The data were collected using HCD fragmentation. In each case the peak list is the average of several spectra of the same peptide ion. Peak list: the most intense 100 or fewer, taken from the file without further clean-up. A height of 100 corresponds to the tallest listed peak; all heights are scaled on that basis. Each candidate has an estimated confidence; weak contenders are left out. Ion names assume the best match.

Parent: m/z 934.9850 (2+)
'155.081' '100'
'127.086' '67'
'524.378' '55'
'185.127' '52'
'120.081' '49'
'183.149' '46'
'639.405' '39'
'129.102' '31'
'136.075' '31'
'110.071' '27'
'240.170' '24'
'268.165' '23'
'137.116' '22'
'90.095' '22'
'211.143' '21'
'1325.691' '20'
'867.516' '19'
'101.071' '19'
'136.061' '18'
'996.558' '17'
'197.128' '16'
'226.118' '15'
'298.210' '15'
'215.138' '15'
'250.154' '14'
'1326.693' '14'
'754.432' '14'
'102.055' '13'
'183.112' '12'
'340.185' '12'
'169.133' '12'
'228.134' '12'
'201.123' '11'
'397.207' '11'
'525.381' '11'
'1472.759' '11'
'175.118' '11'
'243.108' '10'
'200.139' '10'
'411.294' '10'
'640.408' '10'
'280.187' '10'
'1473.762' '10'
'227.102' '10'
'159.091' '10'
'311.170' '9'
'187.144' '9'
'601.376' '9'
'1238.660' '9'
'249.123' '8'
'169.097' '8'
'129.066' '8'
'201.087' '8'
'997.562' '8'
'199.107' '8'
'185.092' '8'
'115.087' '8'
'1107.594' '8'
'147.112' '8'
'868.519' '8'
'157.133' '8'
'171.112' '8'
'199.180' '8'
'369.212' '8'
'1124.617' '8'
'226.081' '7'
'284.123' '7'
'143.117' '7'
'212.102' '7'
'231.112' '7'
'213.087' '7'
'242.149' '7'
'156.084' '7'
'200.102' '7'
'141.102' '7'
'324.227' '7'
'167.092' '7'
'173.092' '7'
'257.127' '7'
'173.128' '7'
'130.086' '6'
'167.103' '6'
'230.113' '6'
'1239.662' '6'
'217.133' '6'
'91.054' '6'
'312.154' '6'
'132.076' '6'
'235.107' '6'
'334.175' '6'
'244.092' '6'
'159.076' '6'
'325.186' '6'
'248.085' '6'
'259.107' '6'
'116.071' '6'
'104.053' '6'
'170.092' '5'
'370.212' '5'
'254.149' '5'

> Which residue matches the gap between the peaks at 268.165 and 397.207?
A gap of 129.042 fits glutamate (E), residue mass 129.043.

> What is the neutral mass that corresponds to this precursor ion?
1867.955 Da, calculated as (m/z − 1.00728) × 2.

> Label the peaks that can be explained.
[(185.13, "y1"), (298.21, "y2"), (411.29, "y3"), (524.38, "y4"), (639.41, "y5"), (754.43, "y6"), (867.52, "y7"), (996.56, "y8"), (1124.62, "y9"), (1238.66, "y10"), (1325.69, "y11"), (1472.76, "y12"), (155.08, "b2"), (268.17, "b3"), (397.21, "b4"), (1107.59, "y9-NH3"), (250.15, "b3-H2O"), (127.09, "a2"), (240.17, "a3"), (369.21, "a4"), (183.15, "internal PI-CO"), (211.14, "internal PI"), (235.11, "internal FS"), (243.11, "internal NQ"), (340.19, "internal PIE"), (101.07, "imm(Q)"), (102.06, "imm(E)"), (120.08, "imm(F)"), (156.08, "b2 13C"), (525.38, "y4 13C"), (640.41, "y5 13C"), (868.52, "y7 13C"), (997.56, "y8 13C"), (1239.66, "y10 13C"), (1326.69, "y11 13C"), (1473.76, "y12 13C")]

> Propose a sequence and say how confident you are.
  GPIEFSNQELDDLIIR[Label:13C(6)15N(4)]	99%